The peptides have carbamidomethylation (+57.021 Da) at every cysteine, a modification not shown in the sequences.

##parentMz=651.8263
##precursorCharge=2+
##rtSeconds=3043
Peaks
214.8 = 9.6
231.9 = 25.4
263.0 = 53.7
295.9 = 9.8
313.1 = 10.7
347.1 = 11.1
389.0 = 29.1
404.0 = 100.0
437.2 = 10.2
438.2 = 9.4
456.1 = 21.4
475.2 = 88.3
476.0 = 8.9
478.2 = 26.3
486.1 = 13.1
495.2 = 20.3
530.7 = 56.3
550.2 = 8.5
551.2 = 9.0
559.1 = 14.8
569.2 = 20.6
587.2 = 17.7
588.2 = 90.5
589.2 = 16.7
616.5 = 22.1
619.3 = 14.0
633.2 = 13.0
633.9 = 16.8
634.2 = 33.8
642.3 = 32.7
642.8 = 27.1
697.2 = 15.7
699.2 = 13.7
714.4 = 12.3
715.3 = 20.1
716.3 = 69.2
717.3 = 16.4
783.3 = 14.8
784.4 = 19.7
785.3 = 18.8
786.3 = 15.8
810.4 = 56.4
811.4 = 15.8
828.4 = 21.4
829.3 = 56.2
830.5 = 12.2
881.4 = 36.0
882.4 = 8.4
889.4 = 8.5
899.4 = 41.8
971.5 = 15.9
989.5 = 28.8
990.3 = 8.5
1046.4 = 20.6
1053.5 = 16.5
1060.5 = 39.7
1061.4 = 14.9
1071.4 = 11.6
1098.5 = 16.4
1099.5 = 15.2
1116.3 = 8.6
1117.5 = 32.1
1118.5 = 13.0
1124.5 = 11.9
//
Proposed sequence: EIACLQLAGDGR
P(correct): 99%
Close rivals: none in contention
Mods: only the fixed ones
Formula: C53H91N17O19S
Calculated monoisotopic mass: 1301.6398 Da
Explained intensity: 62%
Cleavages seen: 9 of 11
Precursor neutral mass: 1301.638 Da
Order not fixed by the main ion series: E1-I2, G11-R12
Assignments:
y2 231.9
y3 347.1
y4 404.0
y5 475.2
y6 588.2
y7 716.3
y8 829.3
y9 989.5
y9 2+ 495.2
y10 1060.5
y10 2+ 530.7
b5 587.2
b6 715.3
b7 828.4
b8 899.4
b10 1071.4
b4-H2O 456.1
b5-H2O 569.2
b6-H2O 697.2
b7-H2O 810.4
b8-H2O 881.4
b10-H2O 1053.5
precursor-H2O 2+ 642.8
y5 13C 476.0
y6 13C 589.2
y7 13C 717.3
y8 13C 830.5
y9 13C 990.3
y10 13C 1061.4

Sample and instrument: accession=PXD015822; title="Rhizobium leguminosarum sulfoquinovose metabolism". Derived from Rhizobium cf. leguminosarum. The sample: material: whole cell lysate; treatment: sulfoquinovose. Digest: trypsin. Fragmentation by CID; spectra measured on LTQ Orbitrap Elite. Fragment tolerance: 0.5 m/z.